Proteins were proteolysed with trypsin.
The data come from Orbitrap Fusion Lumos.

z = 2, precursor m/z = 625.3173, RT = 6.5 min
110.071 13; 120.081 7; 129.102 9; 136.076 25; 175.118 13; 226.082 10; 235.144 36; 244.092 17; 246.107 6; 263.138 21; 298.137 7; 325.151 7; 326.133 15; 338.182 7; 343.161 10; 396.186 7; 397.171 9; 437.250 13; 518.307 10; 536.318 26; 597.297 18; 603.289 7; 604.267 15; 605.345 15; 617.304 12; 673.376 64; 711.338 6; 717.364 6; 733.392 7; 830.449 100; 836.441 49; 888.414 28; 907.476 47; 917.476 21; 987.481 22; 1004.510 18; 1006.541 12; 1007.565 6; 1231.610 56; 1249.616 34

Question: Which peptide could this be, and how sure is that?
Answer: QDVAYHVVYR, 99%

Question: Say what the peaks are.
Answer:
m/z 673.376: y5
m/z 836.441: y6
m/z 907.476: y7
m/z 235.144: internal VY-CO
m/z 536.318: y4
m/z 136.076: Imm-Y
m/z 263.138: internal VY
m/z 244.092: b2
m/z 326.133: b3-NH3
m/z 175.118: y1
m/z 110.071: Imm-H
m/z 437.250: y3
m/z 1006.541: y8
m/z 518.307: y4-H2O
m/z 343.161: b3
m/z 226.082: b2-H2O
m/z 397.171: b4-NH3
m/z 325.151: b3-H2O
m/z 338.182: y2
m/z 396.186: b4-H2O

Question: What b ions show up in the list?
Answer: b2 and b3.

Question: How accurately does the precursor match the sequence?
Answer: The error is -4.1 ppm relative to the theoretical m/z of 625.3198.